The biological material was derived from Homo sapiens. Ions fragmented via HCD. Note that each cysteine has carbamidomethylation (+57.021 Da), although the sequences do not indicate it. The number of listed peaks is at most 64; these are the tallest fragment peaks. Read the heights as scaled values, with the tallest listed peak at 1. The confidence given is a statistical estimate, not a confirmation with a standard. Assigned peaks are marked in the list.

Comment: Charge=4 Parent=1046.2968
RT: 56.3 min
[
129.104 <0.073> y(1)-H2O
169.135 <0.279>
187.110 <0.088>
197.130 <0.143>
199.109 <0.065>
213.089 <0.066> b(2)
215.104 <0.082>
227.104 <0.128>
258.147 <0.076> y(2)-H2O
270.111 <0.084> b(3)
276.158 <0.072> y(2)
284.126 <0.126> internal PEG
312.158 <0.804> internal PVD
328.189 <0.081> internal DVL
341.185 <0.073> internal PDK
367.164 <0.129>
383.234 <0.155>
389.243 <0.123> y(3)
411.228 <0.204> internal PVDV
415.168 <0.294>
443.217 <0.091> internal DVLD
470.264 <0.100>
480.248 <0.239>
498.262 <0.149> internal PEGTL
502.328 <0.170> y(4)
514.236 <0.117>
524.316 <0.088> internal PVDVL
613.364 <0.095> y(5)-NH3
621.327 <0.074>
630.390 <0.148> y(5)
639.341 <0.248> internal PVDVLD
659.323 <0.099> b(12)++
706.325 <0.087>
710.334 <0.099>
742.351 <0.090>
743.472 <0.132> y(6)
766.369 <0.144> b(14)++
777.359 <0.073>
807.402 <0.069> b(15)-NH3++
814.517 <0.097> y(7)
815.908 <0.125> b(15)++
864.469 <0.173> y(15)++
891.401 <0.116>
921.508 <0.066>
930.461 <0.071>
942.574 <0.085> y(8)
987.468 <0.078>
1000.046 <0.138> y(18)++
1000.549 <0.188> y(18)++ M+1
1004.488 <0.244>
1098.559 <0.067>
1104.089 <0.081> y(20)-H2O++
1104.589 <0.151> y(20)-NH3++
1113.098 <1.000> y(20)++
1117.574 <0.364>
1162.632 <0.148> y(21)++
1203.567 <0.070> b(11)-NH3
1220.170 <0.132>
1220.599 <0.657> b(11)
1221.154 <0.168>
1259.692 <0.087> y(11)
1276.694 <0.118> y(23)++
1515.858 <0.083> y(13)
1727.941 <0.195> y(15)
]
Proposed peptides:
1. PDGELHANLLCPVDVLDVPEGTLPDKQSTEQAIQLLEK (prob. 0.90)
Molecular formula: C182H297N47O63S; Monoisotopic mass: 4181.1202 Da; Mass error: +9.1 ppm; Intensity explained: 65%; Bond coverage: 19 of 37; Protein: Iduronate 2-sulfatase (IDS, P22304); Order not shown by the fragments: P1-D2, E4-C11, V13-D14, L16-D17, P19-E20, G21-L23, P24-D25, K26-Q27, S28-E30, E37-K38